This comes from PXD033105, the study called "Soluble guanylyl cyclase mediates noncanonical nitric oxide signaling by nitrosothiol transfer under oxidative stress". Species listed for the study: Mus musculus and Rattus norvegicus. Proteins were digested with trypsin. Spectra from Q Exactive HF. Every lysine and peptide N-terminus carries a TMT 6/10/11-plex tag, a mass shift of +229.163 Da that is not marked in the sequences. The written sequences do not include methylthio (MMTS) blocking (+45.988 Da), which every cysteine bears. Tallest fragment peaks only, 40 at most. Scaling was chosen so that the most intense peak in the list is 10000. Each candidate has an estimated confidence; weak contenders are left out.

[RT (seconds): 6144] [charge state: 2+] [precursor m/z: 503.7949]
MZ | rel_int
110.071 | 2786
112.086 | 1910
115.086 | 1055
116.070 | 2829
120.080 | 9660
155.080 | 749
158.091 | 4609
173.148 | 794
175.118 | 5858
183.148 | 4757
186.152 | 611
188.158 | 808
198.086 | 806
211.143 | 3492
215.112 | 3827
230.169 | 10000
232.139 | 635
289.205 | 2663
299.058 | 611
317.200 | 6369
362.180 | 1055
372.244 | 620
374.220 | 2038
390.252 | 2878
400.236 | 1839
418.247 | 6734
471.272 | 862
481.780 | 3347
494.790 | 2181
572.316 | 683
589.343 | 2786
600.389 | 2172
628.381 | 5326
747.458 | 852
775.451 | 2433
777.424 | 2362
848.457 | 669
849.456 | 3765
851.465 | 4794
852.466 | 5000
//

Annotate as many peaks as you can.
y1 (175.118), y2 (232.139), y5 (589.343), b1 (317.200), b2 (418.247), b4 (628.381), b5 (775.451), y1-NH3 (158.091), y2-NH3 (215.112), y3-NH3 (362.180), y5-NH3 (572.316), b2-H2O (400.236), a1 (289.205), a2 (390.252), a4 (600.389), a5 (747.458), parent-H2O++ (494.790), int PL-CO (183.148), int PL (211.143), R-NH3 immonium (112.086), F immonium (120.080), whole tag (230.169)

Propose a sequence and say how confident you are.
{"STPLFGR": "98%"}

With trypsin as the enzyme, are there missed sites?
No.

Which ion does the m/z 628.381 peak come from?
That's b4 at m/z 628.381, in other words the first 4 residues (STPL), charge 1+.

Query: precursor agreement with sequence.
Expected m/z 503.7978; deviation -5.7 ppm.

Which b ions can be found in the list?
b1, b2, b4 and b5.